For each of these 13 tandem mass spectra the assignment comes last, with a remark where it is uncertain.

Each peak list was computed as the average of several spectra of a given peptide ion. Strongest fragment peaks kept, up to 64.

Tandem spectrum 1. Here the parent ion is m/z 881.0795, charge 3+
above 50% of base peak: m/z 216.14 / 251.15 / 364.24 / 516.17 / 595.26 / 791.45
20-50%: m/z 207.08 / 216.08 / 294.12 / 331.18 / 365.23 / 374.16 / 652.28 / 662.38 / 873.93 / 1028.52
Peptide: LHLIANEPGTYDGISASYSGPGFSGM (fairly high)
Monoisotopic mass: 2640.2166 Da
Bonds covered: 8 of 25
Fragment assignments:
207.08	y2
251.15	b2
294.12	y3
364.24	b3
595.26	y6
652.28	y7
662.38	b6
791.45	b7

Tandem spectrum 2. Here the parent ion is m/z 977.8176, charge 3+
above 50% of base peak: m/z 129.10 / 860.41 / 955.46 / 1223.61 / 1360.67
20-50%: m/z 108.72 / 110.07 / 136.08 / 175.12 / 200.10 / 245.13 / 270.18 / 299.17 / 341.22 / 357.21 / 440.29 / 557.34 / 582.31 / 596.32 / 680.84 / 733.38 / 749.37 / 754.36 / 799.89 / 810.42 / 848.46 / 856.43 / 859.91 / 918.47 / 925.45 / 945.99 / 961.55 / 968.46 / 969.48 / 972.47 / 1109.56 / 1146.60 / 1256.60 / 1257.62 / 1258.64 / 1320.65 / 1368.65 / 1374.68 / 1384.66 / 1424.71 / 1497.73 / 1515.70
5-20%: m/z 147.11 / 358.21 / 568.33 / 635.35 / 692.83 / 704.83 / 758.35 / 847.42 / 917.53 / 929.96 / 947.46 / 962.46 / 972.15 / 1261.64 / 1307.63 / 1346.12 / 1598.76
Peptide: KLN(deam)GWDNDKQHAVYDNAIGFNIELR (low); else KLNGWDN(deam)DKQHAVYDNAIGFNIELR (very low)
The site of the modification is ambiguous.
Fragment assignments (best match):
110.07	H immonium
136.08	Y immonium
175.12	y1
357.21	b3
582.31	b5-18
704.83	b12^2+
754.36	b13^2+
848.46	y7
961.55	y8
972.15	prec-17^3+
972.47	prec-17^3+ M+1
1146.60	y10
1261.64	y11
1424.71	y12

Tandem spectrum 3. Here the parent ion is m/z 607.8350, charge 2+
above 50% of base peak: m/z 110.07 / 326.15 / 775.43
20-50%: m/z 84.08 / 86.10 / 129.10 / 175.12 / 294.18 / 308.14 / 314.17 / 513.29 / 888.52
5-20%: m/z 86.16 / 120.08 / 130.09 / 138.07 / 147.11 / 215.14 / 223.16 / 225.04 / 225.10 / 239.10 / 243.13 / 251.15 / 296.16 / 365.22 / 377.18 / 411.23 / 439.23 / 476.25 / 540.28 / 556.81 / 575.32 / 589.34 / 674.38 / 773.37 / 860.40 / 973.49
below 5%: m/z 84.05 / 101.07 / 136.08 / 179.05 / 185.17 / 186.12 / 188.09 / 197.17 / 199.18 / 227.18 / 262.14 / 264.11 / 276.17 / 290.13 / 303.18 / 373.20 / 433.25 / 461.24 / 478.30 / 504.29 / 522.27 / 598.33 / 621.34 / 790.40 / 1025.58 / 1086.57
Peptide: KLLSPEVAN(deam)DK (fairly high)
Monoisotopic mass: 1213.6554 Da
Bonds covered: 6 of 10
Fragment assignments:
84.05	E-18 immonium
84.08	K-17 immonium
86.10	L/I immonium
129.10	y1-18
130.09	y1-17
147.11	y1
262.14	y2
773.37	y7
860.40	y8
973.49	y9
1086.57	y10

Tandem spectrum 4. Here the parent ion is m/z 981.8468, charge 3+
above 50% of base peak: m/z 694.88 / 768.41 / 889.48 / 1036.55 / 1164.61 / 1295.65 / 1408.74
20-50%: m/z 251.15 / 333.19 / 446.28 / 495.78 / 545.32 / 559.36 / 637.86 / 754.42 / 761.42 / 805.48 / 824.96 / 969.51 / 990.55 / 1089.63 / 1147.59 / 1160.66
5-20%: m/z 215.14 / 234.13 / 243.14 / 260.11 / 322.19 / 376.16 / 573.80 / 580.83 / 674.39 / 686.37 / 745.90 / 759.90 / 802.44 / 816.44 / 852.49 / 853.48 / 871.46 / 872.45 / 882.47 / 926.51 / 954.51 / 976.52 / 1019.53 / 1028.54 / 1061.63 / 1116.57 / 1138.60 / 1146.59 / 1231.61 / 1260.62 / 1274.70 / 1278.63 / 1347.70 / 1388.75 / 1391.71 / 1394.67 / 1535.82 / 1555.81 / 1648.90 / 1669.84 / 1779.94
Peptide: LHALRVDGGAVANNFLMQFQSDILGTR (high)
Monoisotopic mass: 2942.5185 Da
Bonds covered: 18 of 26
Fragment assignments:
251.15	b2
260.11	int MQ
322.19	b3
333.19	y3
376.16	int NNF
446.28	y4
495.78	b10^2+
545.32	b11^2+
559.36	y5
573.80	y10-18^2+
580.83	b12^2+
637.86	b13^2+
674.39	y6
686.37	b14-17^2+
694.88	b14^2+
759.90	b15-17^2+
761.42	y7
768.41	b15^2+
805.48	b7
816.44	b16-17^2+
824.96	b16^2+
871.46	y8-18
872.45	y8-17
889.48	y8
954.51	b18^2+
990.55	b10
1019.53	y9-17
1036.55	y9
1061.63	a11
1089.63	b11
1146.59	y10-18
1147.59	y10-17
1160.66	b12
1164.61	y10
1274.70	b13
1278.63	y11-17
1295.65	y11
1388.75	b14
1391.71	y12-17
1408.74	y12
1535.82	b15
1555.81	y13
1648.90	b16
1669.84	y14
1779.94	b17

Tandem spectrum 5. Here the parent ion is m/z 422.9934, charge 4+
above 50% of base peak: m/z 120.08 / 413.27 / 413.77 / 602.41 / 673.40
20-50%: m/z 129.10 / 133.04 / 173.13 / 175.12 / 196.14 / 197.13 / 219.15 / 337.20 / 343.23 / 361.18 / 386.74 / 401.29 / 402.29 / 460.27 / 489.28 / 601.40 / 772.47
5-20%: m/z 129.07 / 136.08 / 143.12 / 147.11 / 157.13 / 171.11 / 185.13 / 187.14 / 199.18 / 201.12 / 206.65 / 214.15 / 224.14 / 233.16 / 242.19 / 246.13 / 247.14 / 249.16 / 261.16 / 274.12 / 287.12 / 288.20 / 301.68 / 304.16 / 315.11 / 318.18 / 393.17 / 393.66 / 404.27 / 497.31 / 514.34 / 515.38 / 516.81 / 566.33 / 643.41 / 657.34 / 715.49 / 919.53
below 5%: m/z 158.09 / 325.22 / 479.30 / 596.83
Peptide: KLTPGC(cam)LFVALKGER (high)
Monoisotopic mass: 1687.9443 Da
Bonds covered: 12 of 14
Fragment assignments:
120.08	F immonium
133.04	C(cam) immonium
158.09	y1-17
175.12	y1
242.19	b2
249.16	b5^2+
301.68	y5^2+
304.16	y2
315.11	int PGC(cam)
318.18	int FVA
325.22	b3-18
337.20	y6^2+
343.23	b3
361.18	y3
386.74	y7^2+
460.27	y8^2+
479.30	b5-18
489.28	y4
497.31	b5
516.81	y9^2+
596.83	y10^2+
657.34	b6
673.40	y6
772.47	y7
919.53	y8

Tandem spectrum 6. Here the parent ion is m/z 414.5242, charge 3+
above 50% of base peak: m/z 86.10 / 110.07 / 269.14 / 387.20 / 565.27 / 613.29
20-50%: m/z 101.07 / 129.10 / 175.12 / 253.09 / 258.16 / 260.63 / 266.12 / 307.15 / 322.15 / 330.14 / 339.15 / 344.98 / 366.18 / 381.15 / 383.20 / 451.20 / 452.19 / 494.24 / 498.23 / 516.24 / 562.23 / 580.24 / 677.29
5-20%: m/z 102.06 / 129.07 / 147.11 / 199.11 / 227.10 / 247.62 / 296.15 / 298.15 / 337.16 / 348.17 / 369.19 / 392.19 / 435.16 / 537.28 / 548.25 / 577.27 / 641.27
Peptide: LDHQAPEEM(ox)R (high)
Monoisotopic mass: 1240.5506 Da
Bonds covered: 7 of 9
Fragment assignments:
86.10	L/I immonium
101.07	Q immonium
102.06	E immonium
110.07	H immonium
175.12	y1
199.11	int PE-28
227.10	int PE
247.62	b4^2+
253.09	int DH
258.16	y2-64
266.12	int HQ
307.15	y5-64^2+
322.15	y2
330.14	y5-18^2+
337.16	int HQA
339.15	y5^2+
348.17	b3-18
366.18	b3
381.15	int DHQ
387.20	y3-64
451.20	y3
452.19	b8-17^2+
494.24	b4
516.24	y4-64
537.28	a5
548.25	b5-17
562.23	y4-18
565.27	b5
580.24	y4
613.29	y5-64
677.29	y5

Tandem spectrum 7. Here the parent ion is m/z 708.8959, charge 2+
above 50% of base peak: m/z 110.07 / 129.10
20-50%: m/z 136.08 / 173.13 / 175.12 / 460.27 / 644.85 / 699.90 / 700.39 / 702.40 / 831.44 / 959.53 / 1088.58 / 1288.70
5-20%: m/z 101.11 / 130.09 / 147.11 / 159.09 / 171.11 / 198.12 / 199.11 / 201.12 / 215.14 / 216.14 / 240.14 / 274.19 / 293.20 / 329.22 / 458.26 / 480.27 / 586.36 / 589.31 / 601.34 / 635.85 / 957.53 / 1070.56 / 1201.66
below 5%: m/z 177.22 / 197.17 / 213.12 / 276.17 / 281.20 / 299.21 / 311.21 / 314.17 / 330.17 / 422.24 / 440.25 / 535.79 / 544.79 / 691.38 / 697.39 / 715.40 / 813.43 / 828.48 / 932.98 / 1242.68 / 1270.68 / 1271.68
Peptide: KSIEKELEWVR (high)
Monoisotopic mass: 1415.7773 Da
Bonds covered: 10 of 10
Fragment assignments:
101.11	a1
159.09	W immonium
173.13	int SI-28
175.12	y1
198.12	b2-18
199.11	b2-17
201.12	int SI
216.14	b2
274.19	y2
311.21	b3-18
329.22	b3
330.17	int SIE
440.25	b4-18
458.26	b4
460.27	y3
480.27	y7^2+
535.79	y8-18^2+
544.79	y8^2+
586.36	b5
589.31	y4
601.34	y9^2+
635.85	y10-18^2+
644.85	y10^2+
697.39	b6-18
699.90	prec-18^2+
700.39	prec-17^2+
702.40	y5
715.40	b6
813.43	y6-18
828.48	b7
831.44	y6
957.53	b8
959.53	y7
1070.56	y8-18
1088.58	y8
1201.66	y9
1242.68	b10
1270.68	y10-18
1271.68	y10-17
1288.70	y10

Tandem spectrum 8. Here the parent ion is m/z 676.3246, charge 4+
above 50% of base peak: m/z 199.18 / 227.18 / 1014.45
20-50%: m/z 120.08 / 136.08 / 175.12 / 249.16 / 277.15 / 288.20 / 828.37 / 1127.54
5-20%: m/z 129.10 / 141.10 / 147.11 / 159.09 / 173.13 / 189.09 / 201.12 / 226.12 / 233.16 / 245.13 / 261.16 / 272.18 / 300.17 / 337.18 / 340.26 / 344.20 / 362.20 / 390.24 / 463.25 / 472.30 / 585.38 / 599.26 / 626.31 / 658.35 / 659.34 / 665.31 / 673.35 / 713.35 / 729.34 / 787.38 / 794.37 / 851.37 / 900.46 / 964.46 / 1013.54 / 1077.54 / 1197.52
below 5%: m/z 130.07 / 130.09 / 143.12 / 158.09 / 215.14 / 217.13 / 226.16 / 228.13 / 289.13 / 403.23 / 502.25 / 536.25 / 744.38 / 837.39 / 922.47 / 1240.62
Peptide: KPFVITDNNSEFIC(cam)DKEFDDIR (high)
Monoisotopic mass: 2701.2694 Da
Bonds covered: 11 of 21
Fragment assignments:
120.08	F immonium
158.09	y1-17
175.12	y1
226.16	b2
228.13	b4-17^2+
288.20	y2
344.20	int PFV
403.23	y3
472.30	b4
585.38	b5
599.26	y9^2+
729.34	y11^2+
744.38	b13-18^2+
794.37	y6
828.37	y13-18^2+
837.39	y13^2+
922.47	y7
1197.52	y9

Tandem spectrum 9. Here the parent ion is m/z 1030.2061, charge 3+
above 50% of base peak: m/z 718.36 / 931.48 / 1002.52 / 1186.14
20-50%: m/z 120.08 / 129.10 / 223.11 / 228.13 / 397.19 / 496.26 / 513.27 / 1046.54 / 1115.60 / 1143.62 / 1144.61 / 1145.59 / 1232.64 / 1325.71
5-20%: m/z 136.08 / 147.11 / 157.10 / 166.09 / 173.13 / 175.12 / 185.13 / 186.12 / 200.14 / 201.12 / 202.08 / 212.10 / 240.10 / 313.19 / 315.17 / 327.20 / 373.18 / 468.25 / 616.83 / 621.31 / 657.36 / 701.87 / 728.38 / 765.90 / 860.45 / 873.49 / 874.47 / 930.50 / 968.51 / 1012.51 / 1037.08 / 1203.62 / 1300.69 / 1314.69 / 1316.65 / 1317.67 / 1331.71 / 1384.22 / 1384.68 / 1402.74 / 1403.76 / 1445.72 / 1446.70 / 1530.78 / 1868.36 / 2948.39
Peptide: LAEQAPIHWVSVAQIENSLAGRPPMAVGF (high)
Monoisotopic mass: 3087.5964 Da
Bonds covered: 20 of 28
Fragment assignments:
120.08	F immonium
129.10	int VG-28
157.10	int VG
166.09	y1
173.13	int SL-28
185.13	b2
201.12	int SL
202.08	int NS
223.11	y2
228.13	int AVG
313.19	int AQI
315.17	int NSL
397.19	int PPMA
496.26	int PPMAV
513.27	b5
616.83	b11^2+
621.31	y6
657.36	b12-18^2+
701.87	b13^2+
718.36	y7
765.90	b14^2+
860.45	b8
874.47	y8
931.48	y9
1002.52	y10
1046.54	b9
1115.60	y11
1145.59	b10
1186.14	b22^2+
1232.64	b11
1314.69	b12-17
1316.65	y13
1331.71	b12
1384.22	b26^2+
1402.74	b13
1445.72	y14
1530.78	b14

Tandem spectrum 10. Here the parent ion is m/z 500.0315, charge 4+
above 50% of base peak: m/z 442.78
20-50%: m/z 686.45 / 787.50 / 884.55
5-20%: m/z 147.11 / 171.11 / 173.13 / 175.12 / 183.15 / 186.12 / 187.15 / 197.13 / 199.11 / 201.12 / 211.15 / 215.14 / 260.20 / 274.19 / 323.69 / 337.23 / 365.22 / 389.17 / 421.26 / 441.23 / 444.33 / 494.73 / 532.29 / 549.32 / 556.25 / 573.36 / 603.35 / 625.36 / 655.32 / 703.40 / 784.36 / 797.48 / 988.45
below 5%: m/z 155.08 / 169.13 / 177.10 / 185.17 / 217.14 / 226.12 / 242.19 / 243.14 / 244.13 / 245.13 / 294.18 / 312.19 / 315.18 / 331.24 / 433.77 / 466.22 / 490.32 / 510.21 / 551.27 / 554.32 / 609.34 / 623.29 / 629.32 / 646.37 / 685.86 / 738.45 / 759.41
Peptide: LKVGKEMFTLFGPQFVR (fairly high)
Monoisotopic mass: 1996.0968 Da
Bonds covered: 7 of 16
Fragment assignments:
175.12	y1
242.19	b2
274.19	y2
315.18	y5-17^2+
323.69	y5^2+
421.26	y3
532.29	y4-17
549.32	y4
646.37	y5
703.40	y6

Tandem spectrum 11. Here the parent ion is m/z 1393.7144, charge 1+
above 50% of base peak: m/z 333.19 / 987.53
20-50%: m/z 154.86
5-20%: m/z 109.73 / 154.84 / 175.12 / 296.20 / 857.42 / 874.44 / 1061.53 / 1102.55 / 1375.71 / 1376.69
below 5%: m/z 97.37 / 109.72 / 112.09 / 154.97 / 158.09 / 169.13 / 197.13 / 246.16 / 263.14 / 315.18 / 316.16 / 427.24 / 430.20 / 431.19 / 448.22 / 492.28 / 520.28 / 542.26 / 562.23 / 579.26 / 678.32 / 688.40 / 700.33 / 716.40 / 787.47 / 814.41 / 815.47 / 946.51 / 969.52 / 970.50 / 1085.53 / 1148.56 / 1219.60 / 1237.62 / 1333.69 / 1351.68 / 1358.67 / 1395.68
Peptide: KYDIPVVMDSAR (high)
Monoisotopic mass: 1392.7071 Da
Bonds covered: 9 of 11
Fragment assignments:
112.09	R-17 immonium
169.13	int PV-28
175.12	y1
197.13	int PV
246.16	y2
296.20	int PVV
315.18	y3-18
333.19	y3
427.24	int PVVM
430.20	y4-18
448.22	y4
492.28	a4
520.28	b4
542.26	int PVVMD
579.26	y5
678.32	y6
688.40	a6
716.40	b6
787.47	a7
815.47	b7
857.42	y8-17
874.44	y8
946.51	b8
969.52	y9-18
970.50	y9-17
987.53	y9
1061.53	b9
1085.53	y10-17
1102.55	y10
1148.56	b10
1219.60	b11
1375.71	prec-18
1376.69	prec-17

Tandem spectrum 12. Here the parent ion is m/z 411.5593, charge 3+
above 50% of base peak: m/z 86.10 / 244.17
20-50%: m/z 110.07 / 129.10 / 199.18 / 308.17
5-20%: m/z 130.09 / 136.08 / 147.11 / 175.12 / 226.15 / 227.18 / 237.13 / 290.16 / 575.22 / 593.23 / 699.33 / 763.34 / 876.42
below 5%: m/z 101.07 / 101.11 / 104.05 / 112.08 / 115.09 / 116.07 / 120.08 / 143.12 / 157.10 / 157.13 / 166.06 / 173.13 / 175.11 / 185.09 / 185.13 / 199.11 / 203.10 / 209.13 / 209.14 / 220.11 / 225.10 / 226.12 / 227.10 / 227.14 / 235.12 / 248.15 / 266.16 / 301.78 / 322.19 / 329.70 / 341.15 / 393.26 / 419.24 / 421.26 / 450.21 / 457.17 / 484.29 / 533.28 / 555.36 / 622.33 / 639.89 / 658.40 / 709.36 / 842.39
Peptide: LIAVHPENDPK (fairly high)
Monoisotopic mass: 1231.6561 Da
Bonds covered: 4 of 10
Fragment assignments:
86.10	L/I immonium
101.11	K immonium
110.07	H immonium
129.10	y1-18
130.09	y1-17
147.11	y1
157.13	int IA-28
185.13	int IA
199.11	int PE-28
199.18	a2
209.14	int VH-28
226.15	y2-18
227.10	int PE
227.14	y2-17
227.18	b2
235.12	int HP
237.13	int VH
244.17	y2
308.17	int AVH
341.15	int PEN
421.26	int IAVH
699.33	y6

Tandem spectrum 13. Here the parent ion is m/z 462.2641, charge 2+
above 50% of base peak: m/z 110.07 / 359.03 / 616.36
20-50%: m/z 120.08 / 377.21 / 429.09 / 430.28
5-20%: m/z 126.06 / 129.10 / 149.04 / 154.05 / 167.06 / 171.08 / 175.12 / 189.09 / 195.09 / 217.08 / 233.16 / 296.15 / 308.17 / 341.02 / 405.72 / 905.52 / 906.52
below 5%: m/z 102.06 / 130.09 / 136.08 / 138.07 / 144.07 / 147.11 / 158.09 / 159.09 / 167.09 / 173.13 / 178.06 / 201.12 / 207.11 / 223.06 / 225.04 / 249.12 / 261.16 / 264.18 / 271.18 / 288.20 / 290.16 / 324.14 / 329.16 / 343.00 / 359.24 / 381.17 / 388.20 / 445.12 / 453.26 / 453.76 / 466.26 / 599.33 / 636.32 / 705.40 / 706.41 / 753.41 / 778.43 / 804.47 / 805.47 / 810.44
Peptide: LGHWAAIR (high)
Monoisotopic mass: 922.5137 Da
Bonds covered: 7 of 7
Fragment assignments:
110.07	H immonium
158.09	y1-17
159.09	W immonium
175.12	y1
271.18	y2-17
288.20	y2
290.16	b3-18
308.17	b3
329.16	int WAA
359.24	y3
377.21	y6^2+
381.17	int GHW
405.72	y7^2+
430.28	y4
453.26	prec-18^2+
599.33	y5-17
616.36	y5
636.32	b6
753.41	y6
810.44	y7

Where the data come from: The biological material was derived from Escherichia coli. Dissociation method: HCD.